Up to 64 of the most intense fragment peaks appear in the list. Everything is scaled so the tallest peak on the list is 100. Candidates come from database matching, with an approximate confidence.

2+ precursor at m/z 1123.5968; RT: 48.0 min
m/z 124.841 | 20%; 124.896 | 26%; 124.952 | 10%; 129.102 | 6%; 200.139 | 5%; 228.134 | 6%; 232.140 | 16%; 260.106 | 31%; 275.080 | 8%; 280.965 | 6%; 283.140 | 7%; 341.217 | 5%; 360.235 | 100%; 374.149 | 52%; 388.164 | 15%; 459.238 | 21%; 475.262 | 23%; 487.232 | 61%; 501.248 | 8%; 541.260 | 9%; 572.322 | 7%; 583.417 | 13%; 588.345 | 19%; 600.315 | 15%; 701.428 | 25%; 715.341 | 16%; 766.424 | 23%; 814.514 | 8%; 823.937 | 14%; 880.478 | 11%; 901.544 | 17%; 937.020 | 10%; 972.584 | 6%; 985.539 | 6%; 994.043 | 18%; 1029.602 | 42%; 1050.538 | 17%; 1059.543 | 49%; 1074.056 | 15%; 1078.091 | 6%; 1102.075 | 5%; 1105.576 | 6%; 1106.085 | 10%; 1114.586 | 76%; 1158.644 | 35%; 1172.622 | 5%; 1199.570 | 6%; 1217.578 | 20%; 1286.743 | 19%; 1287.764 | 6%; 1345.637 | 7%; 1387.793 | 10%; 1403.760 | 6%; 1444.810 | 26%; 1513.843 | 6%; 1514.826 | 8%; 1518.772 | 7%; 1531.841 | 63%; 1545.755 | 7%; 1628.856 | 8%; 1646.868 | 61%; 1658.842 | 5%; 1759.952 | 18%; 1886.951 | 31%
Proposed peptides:
- VC[+57.0215]NLIDSGTKEGASILLDGRK (confidence 0.99)
Modified residues: carbamidomethylation on C2 | Molecular formula: C94H164N28O33S | Theoretical neutral mass: 2245.1736 Da | Error: +2.4 ppm | Share of listed intensity explained: 83% | Cleavages seen: 19 of 20 | Protein: Methylmalonate-semialdehyde/malonate-semialdehyde dehydrogenase [acylating], mitochondrial (ALDH6A1, Q02252) | Location: 367-387 | Observed mass: 2245.179 Da | Stretches of unproven order: G19-R20
Assigned peaks: y1-H2O at 129.102, int NL-CO at 200.139, int NL at 228.134, b2 at 260.106, int C[+57.0215]N at 275.080, int NLI at 341.217, y3 at 360.235, b3 at 374.149, int C[+57.0215]NL at 388.164, a4 at 459.238, y4 at 475.262, b4 at 487.232, int C[+57.0215]NLI at 501.248, a5 at 572.322, y5 at 588.345, b5 at 600.315, y6 at 701.428, b6 at 715.341, y15 2+ at 766.424, y7 at 814.514, y16 2+ at 823.937, y17 2+ at 880.478, y8 at 901.544, y18 2+ at 937.020, y9 at 972.584, y19 2+ at 994.043, y10 at 1029.602, b20 2+ at 1050.538, y20 2+ at 1074.056, prec-H2O 2+ at 1114.586, y11 at 1158.644, b11-H2O at 1199.570, b11 at 1217.578, y12 at 1286.743, b13 at 1345.637, y13 at 1387.793, y14 at 1444.810, y15-H2O at 1513.843, y15-NH3 at 1514.826, y15 at 1531.841, b15 at 1545.755, y16-H2O at 1628.856, y16 at 1646.868, b16 at 1658.842, y17 at 1759.952, b18 at 1886.951

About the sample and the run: The sample analysed here came from Homo sapiens. Conditions of this sample: material: right atrium biopsy; clinical group: mitral valve regurgitation; fraction: 3. Enzyme: trypsin. Note that the data were acquired on Q Exactive with HCD fragmentation.